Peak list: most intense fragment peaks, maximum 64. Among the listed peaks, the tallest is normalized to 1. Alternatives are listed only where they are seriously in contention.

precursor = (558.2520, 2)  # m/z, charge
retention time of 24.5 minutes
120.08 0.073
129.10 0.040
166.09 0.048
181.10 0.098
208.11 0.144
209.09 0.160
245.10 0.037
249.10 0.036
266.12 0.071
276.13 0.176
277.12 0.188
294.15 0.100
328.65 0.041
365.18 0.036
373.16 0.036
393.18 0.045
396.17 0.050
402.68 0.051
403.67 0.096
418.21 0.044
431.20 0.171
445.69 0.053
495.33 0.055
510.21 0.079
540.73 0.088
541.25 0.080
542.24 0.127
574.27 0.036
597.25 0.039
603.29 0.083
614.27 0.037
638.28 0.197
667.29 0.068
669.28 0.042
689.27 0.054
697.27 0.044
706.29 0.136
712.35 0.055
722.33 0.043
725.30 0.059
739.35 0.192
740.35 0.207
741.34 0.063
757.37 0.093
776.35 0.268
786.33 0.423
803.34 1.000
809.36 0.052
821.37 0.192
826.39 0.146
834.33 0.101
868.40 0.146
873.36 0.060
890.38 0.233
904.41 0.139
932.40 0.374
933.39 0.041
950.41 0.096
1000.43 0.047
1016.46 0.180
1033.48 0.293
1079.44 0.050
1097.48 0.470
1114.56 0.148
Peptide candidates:
#1 QPSPM(ox)QHQF (firm)
Modified residues: oxidation on M5; Monoisotopic mass: 1114.4866 Da; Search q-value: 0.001; Protein: Acyl-coenzyme A thioesterase 8 (ACOT8, O14734); Position in protein: 132-140; Observed mass: 1114.489 Da; Order not fixed by the main ion series: Q1-P2, M5-Q6
Fragment assignments: immonium F 120.08 | y1 166.09 | b2-18 208.11 | b2-17 209.09 | int PM(ox) 245.10 | int QH 266.12 | y2-18 276.13 | y2-17 277.12 | y2 294.15 | int PM(ox)Q 373.16 | b4-17 393.18 | b7-18^2 402.68 | y3 431.20 | y7^2 445.69 | int PM(ox)QH 510.21 | y4-18 541.25 | y4-17 542.24 | b6-18 667.29 | y5-17 689.27 | y5 706.29 | y6-64 739.35 | y6-17 786.33 | y6 803.34 | y7-64 826.39 | y7-17 873.36 | y7 890.38 | b8-18 932.40 | b8-17 933.39 | b8 950.41

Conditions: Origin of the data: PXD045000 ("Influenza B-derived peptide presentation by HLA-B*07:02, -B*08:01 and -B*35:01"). The origin of the sample is Homo sapiens. Sample conditions: strain: C1R.B*35:01; material: B-lymphoblastoid cells; genotype: transfected with HLA-B*35:01; treatment: uninfected; extract: HLA class I peptides immunopurified with W6/32 antibody; fraction: pool 2. A protease was not used on the sample before the peptides were measured. Measurements were performed with Q Exactive as the instrument.